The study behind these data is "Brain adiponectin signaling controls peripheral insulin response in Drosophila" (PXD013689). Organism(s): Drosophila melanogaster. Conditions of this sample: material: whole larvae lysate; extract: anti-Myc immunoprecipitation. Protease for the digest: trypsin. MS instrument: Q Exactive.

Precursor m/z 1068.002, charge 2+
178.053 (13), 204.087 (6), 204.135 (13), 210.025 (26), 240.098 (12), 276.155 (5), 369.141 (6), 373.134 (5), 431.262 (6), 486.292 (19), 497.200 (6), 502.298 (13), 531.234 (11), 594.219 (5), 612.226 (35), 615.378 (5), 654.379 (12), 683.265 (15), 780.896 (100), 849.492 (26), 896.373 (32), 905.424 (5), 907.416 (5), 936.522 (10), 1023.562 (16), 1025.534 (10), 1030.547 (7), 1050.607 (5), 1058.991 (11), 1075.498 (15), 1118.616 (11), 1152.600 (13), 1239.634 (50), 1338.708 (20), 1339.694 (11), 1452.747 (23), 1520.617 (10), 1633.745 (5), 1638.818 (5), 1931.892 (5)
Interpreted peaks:
* 204.135 = y2
* 431.262 = y4
* 502.298 = y5
* 615.378 = y6
* 849.492 = y8
* 936.522 = y9
* 1023.562 = y10
* 1152.600 = y11
* 1239.634 = y12
* 1338.708 = y13
* 1452.747 = y14
* 1638.818 = y16
* 240.098 = b2
* 369.141 = b3
* 497.200 = b4
* 612.226 = b5
* 683.265 = b6
* 896.373 = b8
* 1520.617 = b14
* 1931.892 = b18
* 594.219 = b5-H2O
* 1058.991 = precursor-H2O(2+)
* 373.134 = internal-EQD
Sequence: [Gln->pyro-Glu]-QQEQDANVSESSPHIANIGK (confidence 99%)
Protein's organism: Drosophila melanogaster | Measured neutral mass: 2133.989 Da